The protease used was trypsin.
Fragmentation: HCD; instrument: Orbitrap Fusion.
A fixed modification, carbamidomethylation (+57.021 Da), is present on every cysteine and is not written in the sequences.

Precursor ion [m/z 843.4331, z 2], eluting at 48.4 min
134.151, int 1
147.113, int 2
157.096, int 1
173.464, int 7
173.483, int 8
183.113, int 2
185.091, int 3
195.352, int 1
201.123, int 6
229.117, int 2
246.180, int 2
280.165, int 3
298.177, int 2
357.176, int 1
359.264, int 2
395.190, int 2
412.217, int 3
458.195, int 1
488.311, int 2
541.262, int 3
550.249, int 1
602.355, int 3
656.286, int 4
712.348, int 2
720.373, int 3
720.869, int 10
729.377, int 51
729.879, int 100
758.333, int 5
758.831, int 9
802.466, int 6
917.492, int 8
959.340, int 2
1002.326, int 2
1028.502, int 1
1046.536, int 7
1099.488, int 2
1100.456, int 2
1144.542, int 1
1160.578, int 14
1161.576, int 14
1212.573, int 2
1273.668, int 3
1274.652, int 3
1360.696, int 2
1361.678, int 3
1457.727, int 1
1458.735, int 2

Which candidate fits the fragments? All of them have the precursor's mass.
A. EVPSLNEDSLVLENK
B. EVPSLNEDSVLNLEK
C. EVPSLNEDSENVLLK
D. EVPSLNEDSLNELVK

Choose D, EVPSLNEDSLNELVK. Matched b and y ions by option: 11 for A, 10 for B, 11 for C and 13 for D.

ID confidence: very high
Assigned peaks: y1 = 147.113, y2 = 246.180, y3 = 359.264, y4 = 488.311, y5 = 602.355, y7 = 802.466, y8 = 917.492, y9 = 1046.536, y10 = 1160.578, y11 = 1273.668, y12 = 1360.696, y13++ = 729.377, b2 = 229.117, y13-H2O++ = 720.373, y13-NH3++ = 720.869, b4-H2O = 395.190, a2 = 201.123, a3 = 298.177, int. PS-CO = 157.096, int. PS = 185.091, int. LNE = 357.176, int. PSLN = 412.217, int. PSLNE = 541.262, int. PSLNED = 656.286, y10 iso1 = 1161.576